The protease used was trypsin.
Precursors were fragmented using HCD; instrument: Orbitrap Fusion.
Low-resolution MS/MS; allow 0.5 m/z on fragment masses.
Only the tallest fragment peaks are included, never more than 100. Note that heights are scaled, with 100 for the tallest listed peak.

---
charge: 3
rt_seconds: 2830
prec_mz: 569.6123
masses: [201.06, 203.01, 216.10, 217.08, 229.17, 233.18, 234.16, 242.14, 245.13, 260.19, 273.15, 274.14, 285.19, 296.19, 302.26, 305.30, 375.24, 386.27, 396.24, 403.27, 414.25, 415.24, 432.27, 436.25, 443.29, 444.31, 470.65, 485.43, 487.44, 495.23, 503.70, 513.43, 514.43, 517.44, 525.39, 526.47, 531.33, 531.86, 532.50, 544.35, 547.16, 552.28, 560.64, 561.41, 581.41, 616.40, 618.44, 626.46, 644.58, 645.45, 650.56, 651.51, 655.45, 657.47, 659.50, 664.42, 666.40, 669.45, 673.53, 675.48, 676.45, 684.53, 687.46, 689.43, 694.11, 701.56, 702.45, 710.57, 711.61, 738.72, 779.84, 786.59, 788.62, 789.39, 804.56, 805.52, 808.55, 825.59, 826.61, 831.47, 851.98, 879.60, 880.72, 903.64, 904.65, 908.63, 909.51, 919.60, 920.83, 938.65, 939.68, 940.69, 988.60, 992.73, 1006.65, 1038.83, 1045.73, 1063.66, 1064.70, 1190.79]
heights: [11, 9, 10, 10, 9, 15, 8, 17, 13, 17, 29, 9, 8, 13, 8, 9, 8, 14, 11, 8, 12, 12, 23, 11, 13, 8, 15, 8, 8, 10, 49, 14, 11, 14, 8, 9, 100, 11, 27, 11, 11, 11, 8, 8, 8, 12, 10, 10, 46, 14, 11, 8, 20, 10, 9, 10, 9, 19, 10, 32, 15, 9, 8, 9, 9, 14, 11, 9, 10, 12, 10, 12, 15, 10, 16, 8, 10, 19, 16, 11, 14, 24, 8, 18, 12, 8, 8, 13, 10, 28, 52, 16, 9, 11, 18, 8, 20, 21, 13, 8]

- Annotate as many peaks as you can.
  y9++ (503.70) | b5-H2O (513.43) | y4 (517.44) | b5 (531.33) | y5 (618.44) | b6 (644.58) | b6 isotope (645.45) | y6-H2O (657.47) | b13++ (664.42) | a7 (673.53) | y6 (675.48) | y6 isotope (676.45) | b7-NH3 (684.53) | b7 (701.56) | y7-H2O (786.59) | b8 or b15++ (788.62) | y7 (804.56) | y7 isotope (805.52) | b9 (903.64) | b9 isotope (904.65) | y8 (919.60) | y9 (1006.65) | y10 (1063.66) | y10 isotope (1064.70) | b12 (1190.79)

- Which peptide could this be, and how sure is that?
  KTSDVIGSDEGTHFTL, high

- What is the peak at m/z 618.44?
  That's y5 at m/z 618.44, in other words the last 5 residues (THFTL), charge 1+.

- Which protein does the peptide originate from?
  PYK10-binding protein 1 (PBP1, O04314), residues 100 to 115 (other genes whose proteins hold it: 3).

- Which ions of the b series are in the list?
  b5, b6, b7, b9, b12 and b13.